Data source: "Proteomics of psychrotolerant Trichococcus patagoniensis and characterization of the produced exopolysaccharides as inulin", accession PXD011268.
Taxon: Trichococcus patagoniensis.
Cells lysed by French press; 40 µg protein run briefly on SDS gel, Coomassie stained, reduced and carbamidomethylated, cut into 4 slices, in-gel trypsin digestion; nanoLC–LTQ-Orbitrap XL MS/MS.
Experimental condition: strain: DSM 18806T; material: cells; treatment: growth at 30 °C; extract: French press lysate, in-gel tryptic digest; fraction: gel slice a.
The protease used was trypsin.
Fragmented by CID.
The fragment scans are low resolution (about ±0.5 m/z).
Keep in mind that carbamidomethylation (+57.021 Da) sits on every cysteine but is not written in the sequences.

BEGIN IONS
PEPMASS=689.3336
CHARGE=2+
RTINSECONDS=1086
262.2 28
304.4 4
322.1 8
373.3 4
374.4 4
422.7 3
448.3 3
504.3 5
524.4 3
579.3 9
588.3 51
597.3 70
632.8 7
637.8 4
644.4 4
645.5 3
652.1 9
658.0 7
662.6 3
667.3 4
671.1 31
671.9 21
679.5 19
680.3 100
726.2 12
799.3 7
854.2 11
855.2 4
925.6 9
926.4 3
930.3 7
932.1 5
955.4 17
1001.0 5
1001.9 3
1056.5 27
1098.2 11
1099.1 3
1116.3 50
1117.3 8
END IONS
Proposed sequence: LAHTTQFMADSR
Confidence in the match: 99%
Could also be: none in contention
Modifications: none
Theoretical neutral mass: 1376.6507 Da
Precursor mass error: +1.4 ppm
Share of listed intensity explained: 76%
Backbone bonds with an ion: 9 of 11
Protein match: Peptide chain release factor 3 (prfC, A0A2T5IQZ9)
Residues: 342-353
Neutral mass: 1376.653 Da
Fragment matches: y2 262.2, b3 322.1, y4 448.3, b5 524.4, y5 579.3, y10-H2O++ 588.3, y10++ 597.3, y11++ 632.8, b6 652.1, prec-H2O++ 680.3, y6 726.2, b7 799.3, y7 854.2, y7 isotope 855.2, b8 930.3, y8 955.4, y9 1056.5, b10-H2O 1098.2, b10-H2O isotope 1099.1, b10 1116.3, b10 isotope 1117.3